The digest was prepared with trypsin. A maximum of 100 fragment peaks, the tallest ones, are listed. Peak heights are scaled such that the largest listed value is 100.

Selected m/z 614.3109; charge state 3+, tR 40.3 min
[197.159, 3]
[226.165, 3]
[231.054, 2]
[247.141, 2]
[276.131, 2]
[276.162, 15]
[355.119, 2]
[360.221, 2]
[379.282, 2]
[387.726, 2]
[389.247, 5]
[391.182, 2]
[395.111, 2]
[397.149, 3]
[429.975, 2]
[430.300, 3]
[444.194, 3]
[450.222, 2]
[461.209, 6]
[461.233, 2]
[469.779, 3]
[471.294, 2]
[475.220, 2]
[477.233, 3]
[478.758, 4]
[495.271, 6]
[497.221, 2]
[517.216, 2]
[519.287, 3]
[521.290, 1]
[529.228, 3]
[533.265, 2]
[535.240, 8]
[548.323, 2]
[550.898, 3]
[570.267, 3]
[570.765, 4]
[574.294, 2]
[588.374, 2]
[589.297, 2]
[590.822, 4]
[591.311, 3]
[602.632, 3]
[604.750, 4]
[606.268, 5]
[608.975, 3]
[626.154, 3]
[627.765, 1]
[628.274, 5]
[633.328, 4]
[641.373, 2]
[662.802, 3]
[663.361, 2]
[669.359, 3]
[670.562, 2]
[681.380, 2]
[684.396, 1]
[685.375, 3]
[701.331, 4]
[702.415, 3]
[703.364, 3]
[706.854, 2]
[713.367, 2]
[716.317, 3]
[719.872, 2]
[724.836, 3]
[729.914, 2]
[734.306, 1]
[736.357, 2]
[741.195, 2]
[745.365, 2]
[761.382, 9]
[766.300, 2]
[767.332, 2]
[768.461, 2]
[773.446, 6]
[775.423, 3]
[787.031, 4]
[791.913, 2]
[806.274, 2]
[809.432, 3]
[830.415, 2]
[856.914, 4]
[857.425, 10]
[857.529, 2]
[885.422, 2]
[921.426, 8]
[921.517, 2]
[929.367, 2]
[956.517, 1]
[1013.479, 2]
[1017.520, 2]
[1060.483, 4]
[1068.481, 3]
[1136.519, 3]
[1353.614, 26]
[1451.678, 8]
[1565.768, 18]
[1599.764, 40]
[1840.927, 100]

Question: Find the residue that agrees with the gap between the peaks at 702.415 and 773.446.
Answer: The separation is 71.031, consistent with alanine (A) at residue mass 71.037.

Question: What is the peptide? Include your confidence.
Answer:
1) KLFVVDAFC(+57.02)GANKDTR	0.99

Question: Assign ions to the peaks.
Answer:
276.162: y2
389.247: b3
461.209: y8^2+
471.294: b4-17
519.287: y4
570.267: y10^2+
570.765: y10^2+ 13C
627.765: y11^2+
633.328: y5
684.396: b6-18
685.375: b6-17
702.415: b6
761.382: y7
773.446: b7
856.914: y15^2+
921.426: y8
1068.481: y9
1353.614: y12
1565.768: b14
1599.764: y14
1840.927: prec

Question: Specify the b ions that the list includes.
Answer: b3, b6, b7 and b14.